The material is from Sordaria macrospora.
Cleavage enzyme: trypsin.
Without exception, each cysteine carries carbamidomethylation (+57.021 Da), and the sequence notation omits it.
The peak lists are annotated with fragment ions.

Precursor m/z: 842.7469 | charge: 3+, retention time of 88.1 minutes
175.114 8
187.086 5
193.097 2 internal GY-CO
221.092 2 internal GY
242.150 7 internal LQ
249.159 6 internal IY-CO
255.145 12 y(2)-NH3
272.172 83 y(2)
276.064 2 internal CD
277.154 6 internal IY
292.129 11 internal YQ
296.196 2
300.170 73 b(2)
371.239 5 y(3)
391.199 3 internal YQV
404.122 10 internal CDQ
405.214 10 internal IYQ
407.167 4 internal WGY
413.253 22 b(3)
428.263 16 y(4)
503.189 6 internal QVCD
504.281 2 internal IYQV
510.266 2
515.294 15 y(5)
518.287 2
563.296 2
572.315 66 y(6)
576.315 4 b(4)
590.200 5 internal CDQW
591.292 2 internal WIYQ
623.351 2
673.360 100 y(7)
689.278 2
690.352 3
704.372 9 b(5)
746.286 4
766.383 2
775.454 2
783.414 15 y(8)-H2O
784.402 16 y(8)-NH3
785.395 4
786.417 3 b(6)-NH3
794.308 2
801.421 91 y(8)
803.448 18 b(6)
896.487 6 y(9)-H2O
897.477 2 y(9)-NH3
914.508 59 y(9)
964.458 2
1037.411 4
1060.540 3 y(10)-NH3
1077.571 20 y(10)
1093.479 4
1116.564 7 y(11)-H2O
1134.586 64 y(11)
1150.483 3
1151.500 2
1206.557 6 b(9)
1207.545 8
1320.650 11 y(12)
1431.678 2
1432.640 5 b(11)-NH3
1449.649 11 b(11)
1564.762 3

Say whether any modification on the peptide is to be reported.
No reportable modification.

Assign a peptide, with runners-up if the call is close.
LWIYQVCDQWGYLQTGSGVPR - almost certain

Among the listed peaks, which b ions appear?
b2, b3, b4, b5, b6, b9 and b11.

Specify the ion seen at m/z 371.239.
m/z 371.239 = y(3); the last 3 residues (VPR), charge 1+.

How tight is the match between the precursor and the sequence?
theoretical_mz=842.7460; error=+1.1 ppm.

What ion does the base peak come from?
The peak at m/z 673.360 is assigned to y(7), which represents the last 7 residues (TGSGVPR), charge 1+.